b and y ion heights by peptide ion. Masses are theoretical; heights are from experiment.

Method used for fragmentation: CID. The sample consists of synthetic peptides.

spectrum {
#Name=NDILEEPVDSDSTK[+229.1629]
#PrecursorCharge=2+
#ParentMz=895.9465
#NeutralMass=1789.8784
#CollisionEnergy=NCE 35
mass;Relative;Ion
343.161;15;b3+
376.276;16;y1+
456.245;8;b4+
477.323;3;y2+
539.285;5;y8++
564.355;5;y3+
585.288;11;b5+
603.806;3;y9++
668.328;3;y10++
679.382;7;y4+
714.330;34;b6+
724.870;11;y11++
766.414;11;y5+
781.412;8;y12++
811.383;3;b7+
838.925;5;y13++
881.441;18;y6+
910.452;3;b8+
980.510;3;y7+
1025.479;5;b9+
1077.562;100;y8+
1112.511;3;b10+
1206.605;31;y9+
1335.648;20;y10+
1415.617;7;b13+
1448.732;13;y11+
1561.816;2;y12+
}

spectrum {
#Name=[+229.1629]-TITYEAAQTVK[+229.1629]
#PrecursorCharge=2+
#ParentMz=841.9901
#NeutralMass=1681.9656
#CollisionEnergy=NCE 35
mass;Relative;Ion
331.218;42;b1+
376.276;100;y1+
444.302;57;b2+
475.344;42;y2+
545.350;58;b3+
569.819;2;y8++
576.392;79;y3+
704.450;49;y4+
708.413;48;b4+
775.488;77;y5+
837.456;3;b5+
846.525;24;y6+
908.493;62;b6+
975.567;60;y7+
979.530;62;b7+
1107.588;61;b8+
1138.631;57;y8+
1208.636;33;b9+
1239.678;100;y9+
1307.704;21;b10+
1352.762;35;y10+
}

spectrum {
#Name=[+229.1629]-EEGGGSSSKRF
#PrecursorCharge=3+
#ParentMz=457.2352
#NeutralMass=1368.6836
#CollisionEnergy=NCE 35
mass;Relative;Ion
166.086;6;y1+
269.161;15;y4++
312.677;48;y5++
322.187;15;y2+
356.193;39;y6++
359.213;27;b1+
384.704;39;y7++
413.214;33;y8++
441.725;100;y9++
450.282;21;y3+
488.255;24;b2+
506.246;6;y10++
537.314;42;y4+
545.277;21;b3+
602.298;33;b4+
602.810;18;b10++
624.346;45;y5+
659.320;55;b5+
711.378;9;y6+
746.352;21;b6+
768.400;6;y7+
833.384;3;b7+
}

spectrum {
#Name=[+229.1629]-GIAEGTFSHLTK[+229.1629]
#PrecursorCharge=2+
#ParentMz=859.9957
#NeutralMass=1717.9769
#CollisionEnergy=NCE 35
mass;Relative;Ion
287.192;15;b1+
376.276;92;y1+
400.276;46;b2+
471.313;38;b3+
477.323;85;y2+
565.296;15;b9++
590.407;77;y3+
600.355;85;b4+
621.838;15;b10++
624.843;31;y9++
657.377;31;b5+
660.361;8;y10++
716.904;8;y11++
727.466;54;y4+
758.425;46;b6+
814.498;85;y5+
905.493;46;b7+
961.567;38;y6+
992.525;54;b8+
1062.615;23;y7+
1119.636;100;y8+
1129.584;77;b9+
1242.668;38;b10+
1248.679;38;y9+
1319.716;46;y10+
1343.716;23;b11+
1432.800;8;y11+
}

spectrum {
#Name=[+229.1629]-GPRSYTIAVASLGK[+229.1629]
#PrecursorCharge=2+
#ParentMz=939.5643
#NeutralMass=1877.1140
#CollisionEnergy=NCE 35
mass;Relative;Ion
376.276;69;y1+
433.297;81;y2+
502.790;12;b7++
538.309;12;b8++
540.346;12;b3+
544.847;6;y9++
546.381;50;y3+
587.843;12;b9++
623.361;25;b10++
627.378;12;b4+
633.413;88;y4+
666.877;31;b11++
704.450;94;y5+
723.419;19;b12++
747.946;12;y12++
751.930;25;b13++
790.441;12;b5+
796.472;31;y13++
803.519;56;y6+
874.556;100;y7+
891.489;25;b6+
987.640;44;y8+
1004.573;25;b7+
1075.610;44;b8+
1088.688;25;y9+
1174.678;56;b9+
1245.715;62;b10+
1251.751;25;y10+
1332.747;38;b11+
1338.783;31;y11+
1445.831;50;b12+
1502.853;62;b13+
}

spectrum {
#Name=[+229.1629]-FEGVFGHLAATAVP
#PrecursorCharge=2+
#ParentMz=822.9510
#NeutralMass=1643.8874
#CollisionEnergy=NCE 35
mass;Relative;Ion
558.806;1;b8++
594.324;3;b9++
629.843;6;b10++
680.367;5;b11++
715.885;27;b12++
765.419;100;b13++
}

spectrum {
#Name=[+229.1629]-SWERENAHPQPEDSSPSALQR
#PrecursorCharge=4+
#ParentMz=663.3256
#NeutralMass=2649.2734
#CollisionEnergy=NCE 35
mass;Relative;Ion
336.195;5;y6++
413.874;2;b8+++
416.262;2;y3+
446.225;2;b9+++
487.299;2;y4+
488.911;65;b10+++
516.259;3;b6++
516.918;2;y14+++
521.262;1;b11+++
551.778;3;b7++
564.276;13;b12+++
574.331;6;y5+
593.789;68;y11++
602.618;25;b13+++
620.307;76;b8++
631.629;11;b14+++
632.324;5;b3+
657.818;1;y12++
668.833;2;b9++
671.383;28;y6+
673.659;2;y18+++
692.991;2;b16+++
706.344;22;y13++
716.674;2;y19+++
722.001;2;b17+++
732.863;100;b10++
745.680;3;b18+++
758.416;5;y7+
778.700;1;y20+++
783.375;2;b19+++
788.425;1;b4+
826.061;3;b20+++
845.448;8;y8+
903.424;3;b13++
917.468;2;b5+
946.940;1;b14++
960.474;7;y9+
990.456;4;b15++
1089.517;1;y10+
1186.570;20;y11+
}

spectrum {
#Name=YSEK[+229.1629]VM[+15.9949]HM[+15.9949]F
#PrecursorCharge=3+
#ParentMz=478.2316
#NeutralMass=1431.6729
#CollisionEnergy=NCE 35
mass;Relative;Ion
166.086;16;y1+
251.103;8;b2+
299.112;2;y4++
313.122;15;y2+
348.646;8;y5++
369.205;33;b4++
380.145;5;b3+
418.739;16;b5++
450.181;21;y3+
492.257;2;b6++
527.275;16;y6++
560.787;15;b7++
591.796;46;y7++
597.216;16;y4+
634.304;100;b8++
635.312;57;y8++
696.284;11;y5+
737.403;2;b4+
}

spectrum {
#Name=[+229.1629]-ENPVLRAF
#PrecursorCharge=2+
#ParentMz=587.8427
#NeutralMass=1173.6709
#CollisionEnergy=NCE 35
mass;Relative;Ion
237.123;6;y2+
253.658;14;y4++
303.192;1;y5++
351.719;1;y6++
359.213;42;b1+
393.224;7;y3+
408.740;1;y7++
469.785;100;b6++
473.256;59;b2+
505.303;62;b7++
506.309;19;y4+
570.308;19;b3+
605.377;2;y5+
669.377;69;b4+
702.430;47;y6+
782.461;34;b5+
816.473;50;y7+
}

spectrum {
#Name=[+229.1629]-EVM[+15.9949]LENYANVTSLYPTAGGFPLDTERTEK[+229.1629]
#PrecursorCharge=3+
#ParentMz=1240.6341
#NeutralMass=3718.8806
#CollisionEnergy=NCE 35
mass;Relative;Ion
376.276;10;y1+
458.281;10;b2+
496.782;40;y6++
554.296;5;y7++
605.317;10;b3+
606.366;10;y3+
659.364;20;y9++
718.401;10;b4+
732.898;5;y10++
761.409;5;y11++
762.467;15;y4+
789.920;10;y12++
825.438;10;y13++
847.443;15;b5+
875.962;10;y14++
924.489;100;y15++
961.486;20;b6+
992.557;20;y6+
1006.020;40;y16++
1062.562;25;y17++
1106.078;5;y18++
1107.584;15;y7+
1124.550;15;b7+
1156.602;25;y19++
1195.587;40;b8+
1206.136;95;y20++
1263.158;25;y21++
1298.676;10;y22++
1309.630;20;b9+
1317.721;40;y9+
1380.208;20;y23++
1408.698;15;b10+
1437.230;25;y24++
1464.790;15;y10+
1501.751;10;y25++
1509.746;15;b11+
1521.811;10;y11+
1557.768;5;b26++
1578.833;25;y12+
1631.811;15;y27++
1649.870;25;y13+
1672.813;20;b28++
1681.345;10;y28++
1709.862;15;b13+
1750.917;35;y14+
1847.970;70;y15+
1872.925;20;b14+
}

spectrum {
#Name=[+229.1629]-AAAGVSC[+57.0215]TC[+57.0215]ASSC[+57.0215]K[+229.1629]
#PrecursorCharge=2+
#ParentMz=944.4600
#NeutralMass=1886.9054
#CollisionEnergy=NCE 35
mass;Relative;Ion
301.207;16;b1+
372.244;33;b2+
376.276;17;y1+
443.282;31;b3+
500.303;51;b4+
521.747;1;y7++
536.306;17;y2+
599.371;47;b5+
601.762;4;y8++
623.338;20;y3+
645.278;7;y9++
686.403;23;b6+
694.812;7;y10++
710.370;39;y4+
723.323;11;y11++
781.408;35;y5+
794.360;16;y13++
846.434;33;b7+
947.482;4;b8+
1042.486;36;y7+
1107.512;16;b9+
1178.550;21;b10+
1202.516;37;y8+
1265.582;16;b11+
1289.549;100;y9+
1352.614;9;b12+
1388.617;15;y10+
1445.638;43;y11+
1512.644;11;b13+
1516.676;27;y12+
1587.713;19;y13+
}

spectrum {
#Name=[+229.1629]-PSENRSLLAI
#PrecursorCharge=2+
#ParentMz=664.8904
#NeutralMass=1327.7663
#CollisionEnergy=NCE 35
mass;Relative;Ion
203.139;2;y2+
393.745;2;y7++
407.224;14;b5++
414.255;6;b2+
450.740;10;b6++
507.283;28;b7++
516.339;2;y5+
543.298;40;b3+
563.825;100;b8++
599.343;94;b9++
657.341;6;b4+
786.483;40;y7+
813.442;4;b5+
915.526;4;y8+
1002.558;6;y9+
1013.558;6;b7+
1126.642;6;b8+
1197.679;2;b9+
}